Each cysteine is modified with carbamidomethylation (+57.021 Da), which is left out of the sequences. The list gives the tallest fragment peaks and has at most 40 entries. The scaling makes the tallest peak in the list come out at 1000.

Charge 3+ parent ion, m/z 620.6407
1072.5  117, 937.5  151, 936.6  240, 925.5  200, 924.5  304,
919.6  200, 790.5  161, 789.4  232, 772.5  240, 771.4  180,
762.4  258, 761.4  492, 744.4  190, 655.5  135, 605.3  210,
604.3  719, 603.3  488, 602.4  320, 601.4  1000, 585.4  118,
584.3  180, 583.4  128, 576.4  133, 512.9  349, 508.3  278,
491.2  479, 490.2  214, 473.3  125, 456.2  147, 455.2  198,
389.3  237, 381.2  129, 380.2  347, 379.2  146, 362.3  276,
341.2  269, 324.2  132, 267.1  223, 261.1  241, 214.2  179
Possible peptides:
1. QLHEIPAFYCPDKNK	almost certain, 99%
Modified residues: only the fixed ones
Elemental formula: C84H126N22O24S
Theoretical neutral mass: 1858.9036 Da
Error: -1.8 ppm
Explained intensity: 75%
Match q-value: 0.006
Taxon: Homo sapiens
Measured neutral mass: 1858.900 Da
Marked peaks:
  214.2 a2
  261.1 y2
  362.3 b3-NH3
  379.2 b3
  389.3 y3
  490.2 b4-H2O
  491.2 b4-NH3
  508.3 b4
  583.4 y5-H2O
  584.3 y5-NH3
  601.4 y5
  602.4 y5 13C
  603.3 b5-H2O
  604.3 b5-NH3
  605.3 b5-NH3 13C
  744.4 y6-NH3
  761.4 y6
  762.4 y6 13C
  771.4 b7-H2O
  772.5 b7-NH3
  789.4 b7
  919.6 b8-NH3
  924.5 y7
  925.5 y7 13C
  936.6 b8
  937.5 b8 13C

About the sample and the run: Species of origin: Homo sapiens. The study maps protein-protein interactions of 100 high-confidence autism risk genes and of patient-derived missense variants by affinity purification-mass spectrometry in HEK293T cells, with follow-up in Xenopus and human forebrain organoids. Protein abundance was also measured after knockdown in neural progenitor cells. Experimental condition: method: Orbitrap Fusion Lumos, label-free. Proteins were proteolysed with trypsin. Fragmentation mode: HCD. MS2 resolution: low (0.5 m/z tolerance).